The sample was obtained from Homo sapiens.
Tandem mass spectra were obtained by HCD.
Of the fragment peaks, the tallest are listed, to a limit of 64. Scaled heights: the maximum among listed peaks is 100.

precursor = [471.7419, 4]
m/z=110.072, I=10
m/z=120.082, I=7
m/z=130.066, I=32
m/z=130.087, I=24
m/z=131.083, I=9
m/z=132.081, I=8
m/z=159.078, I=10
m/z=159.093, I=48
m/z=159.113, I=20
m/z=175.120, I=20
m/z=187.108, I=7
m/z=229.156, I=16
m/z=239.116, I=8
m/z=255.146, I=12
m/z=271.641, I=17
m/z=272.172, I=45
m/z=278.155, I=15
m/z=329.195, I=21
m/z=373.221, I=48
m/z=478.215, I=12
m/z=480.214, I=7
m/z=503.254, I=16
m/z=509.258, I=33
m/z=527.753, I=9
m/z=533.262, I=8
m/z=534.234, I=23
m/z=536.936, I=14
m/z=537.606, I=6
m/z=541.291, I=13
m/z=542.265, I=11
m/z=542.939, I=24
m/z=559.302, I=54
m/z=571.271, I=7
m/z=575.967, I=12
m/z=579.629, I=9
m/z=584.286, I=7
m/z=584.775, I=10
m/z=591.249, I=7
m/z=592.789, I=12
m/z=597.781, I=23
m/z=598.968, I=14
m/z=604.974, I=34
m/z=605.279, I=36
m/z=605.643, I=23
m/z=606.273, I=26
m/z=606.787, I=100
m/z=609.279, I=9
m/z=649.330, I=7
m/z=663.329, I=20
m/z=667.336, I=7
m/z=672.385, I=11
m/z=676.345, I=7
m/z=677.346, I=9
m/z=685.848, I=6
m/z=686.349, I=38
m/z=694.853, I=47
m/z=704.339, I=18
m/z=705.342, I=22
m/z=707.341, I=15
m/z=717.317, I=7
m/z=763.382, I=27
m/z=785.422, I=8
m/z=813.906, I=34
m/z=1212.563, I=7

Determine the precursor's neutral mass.
With 1.00728 as the proton mass, (m/z − 1.00728) × 4 = 1882.938 Da.

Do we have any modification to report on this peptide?
No, none.

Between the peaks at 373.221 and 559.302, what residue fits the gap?
It works out to 186.081, which fits tryptophan (W) (residue mass 186.079).

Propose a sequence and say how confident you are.
ASVTHSNRETEIWTPR - 99%

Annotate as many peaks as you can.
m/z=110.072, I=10 Imm-H
m/z=120.082, I=7 n/a
m/z=130.066, I=32 n/a
m/z=130.087, I=24 n/a
m/z=131.083, I=9 a2
m/z=132.081, I=8 n/a
m/z=159.078, I=10 b2
m/z=159.093, I=48 Imm-W
m/z=159.113, I=20 int. SV-CO
m/z=175.120, I=20 y1
m/z=187.108, I=7 int. SV
m/z=229.156, I=16 n/a
m/z=239.116, I=8 int. TH
m/z=255.146, I=12 y2-NH3
m/z=271.641, I=17 y4-NH3++
m/z=272.172, I=45 y2
m/z=278.155, I=15 n/a
m/z=329.195, I=21 n/a
m/z=373.221, I=48 y3
m/z=478.215, I=12 n/a
m/z=480.214, I=7 n/a
m/z=503.254, I=16 n/a
m/z=509.258, I=33 y12+++
m/z=527.753, I=9 n/a
m/z=533.262, I=8 b10-H2O++
m/z=534.234, I=23 n/a
m/z=536.936, I=14 n/a
m/z=537.606, I=6 n/a
m/z=541.291, I=13 y4-H2O
m/z=542.265, I=11 b10++
m/z=542.939, I=24 y13+++
m/z=559.302, I=54 y4
m/z=571.271, I=7 n/a
m/z=575.967, I=12 y14+++
m/z=579.629, I=9 n/a
m/z=584.286, I=7 n/a
m/z=584.775, I=10 n/a
m/z=591.249, I=7 n/a
m/z=592.789, I=12 n/a
m/z=597.781, I=23 b11-H2O++
m/z=598.968, I=14 n/a
m/z=604.974, I=34 y15+++
m/z=605.279, I=36 n/a
m/z=605.643, I=23 n/a
m/z=606.273, I=26 n/a
m/z=606.787, I=100 b11++
m/z=609.279, I=9 n/a
m/z=649.330, I=7 n/a
m/z=663.329, I=20 b12++
m/z=667.336, I=7 n/a
m/z=672.385, I=11 y5
m/z=676.345, I=7 n/a
m/z=677.346, I=9 n/a
m/z=685.848, I=6 y11-H2O++
m/z=686.349, I=38 n/a
m/z=694.853, I=47 y11++
m/z=704.339, I=18 n/a
m/z=705.342, I=22 n/a
m/z=707.341, I=15 n/a
m/z=717.317, I=7 n/a
m/z=763.382, I=27 y12++
m/z=785.422, I=8 n/a
m/z=813.906, I=34 y13++
m/z=1212.563, I=7 b11

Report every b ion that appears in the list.
b2, b10, b11 and b12.

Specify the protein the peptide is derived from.
SLAM family member 6 (SLAMF6, Q96DU3), residues 286 to 301.